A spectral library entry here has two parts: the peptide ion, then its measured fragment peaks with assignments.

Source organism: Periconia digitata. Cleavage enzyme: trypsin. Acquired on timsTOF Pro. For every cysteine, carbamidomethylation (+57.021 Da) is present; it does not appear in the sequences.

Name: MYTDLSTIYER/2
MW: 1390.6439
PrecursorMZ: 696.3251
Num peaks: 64
222.092 4
267.111 25 a2
295.114 10 b2
304.155 6 y2
353.172 3
380.142 3 internal YTD
396.156 7 b3
404.128 3
416.178 5
423.729 3
450.188 7 y3-NH3
467.223 3 y3
511.182 12 b4
540.766 4 y9-NH3^2
548.273 4
557.759 3
558.172 2
562.190 2
580.300 7 y4
582.314 4
596.272 3 a5
597.259 11
601.286 3
606.254 3 b5-H2O
621.792 4 y10-H2O^2
622.304 7
624.262 10 b5
635.804 3
645.325 6
654.275 2
672.328 3
674.334 3
679.324 2
681.350 20 y5
687.320 25 precursor-H2O^2
693.294 2 b6-H2O
730.366 2
750.371 3 y6-H2O
757.449 3
766.328 6
768.383 68 y6
779.406 3
785.354 4
794.359 6
838.460 2
846.451 3
863.452 6 y7-H2O
879.419 5
881.471 36 y7
883.583 3
890.434 2
905.391 2
907.410 3 b8-H2O
926.447 2
996.494 49 y8
1053.518 4
1079.542 5 y9-H2O
1082.555 2
1097.541 100 y9
1178.607 2
1260.596 18 y10
1392.657 6
2003.955 4
2192.830 3
Match probability: 0.99